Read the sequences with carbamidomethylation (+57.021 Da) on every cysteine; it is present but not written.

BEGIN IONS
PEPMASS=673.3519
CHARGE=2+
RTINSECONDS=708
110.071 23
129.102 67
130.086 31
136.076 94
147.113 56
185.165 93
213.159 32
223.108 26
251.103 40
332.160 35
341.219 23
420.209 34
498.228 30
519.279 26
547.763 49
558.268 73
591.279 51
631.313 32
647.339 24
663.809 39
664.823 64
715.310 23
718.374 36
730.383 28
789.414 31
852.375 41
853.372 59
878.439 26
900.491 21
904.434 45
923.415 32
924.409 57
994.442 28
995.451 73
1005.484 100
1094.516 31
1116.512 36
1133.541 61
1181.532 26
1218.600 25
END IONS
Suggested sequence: LVQTDAAQVASDK
Probability: 99%
Modified residues: none | Precursor error: +0.5 ppm | Cleavages seen: 9 of 12 | Precursor neutral mass: 1344.689 Da | Residues the ladder does not order: L1-V2, A10-D12
Peak assignments: [(147.11, "y1"), (420.21, "y4"), (519.28, "y5"), (647.34, "y6"), (718.37, "y7"), (789.41, "y8"), (904.43, "y9"), (1005.48, "y10"), (1133.54, "y11"), (213.16, "b2"), (341.22, "b3"), (129.10, "y1-H2O"), (130.09, "y1-NH3"), (1116.51, "y11-NH3"), (558.27, "y11-H2O++"), (185.17, "a2")]

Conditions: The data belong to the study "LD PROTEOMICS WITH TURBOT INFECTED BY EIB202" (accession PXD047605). Sampled organism(s): Scophthalmus maximus. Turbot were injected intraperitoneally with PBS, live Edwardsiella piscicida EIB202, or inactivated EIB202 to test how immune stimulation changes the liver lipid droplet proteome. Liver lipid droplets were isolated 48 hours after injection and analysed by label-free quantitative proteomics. Conditions of this sample: material: liver lipid droplets; time: 48 hours post-injection; treatment: PBS injection (control). Peptides were generated by digestion with trypsin. Peptides were fragmented with HCD and the spectra were recorded on Q Exactive HF.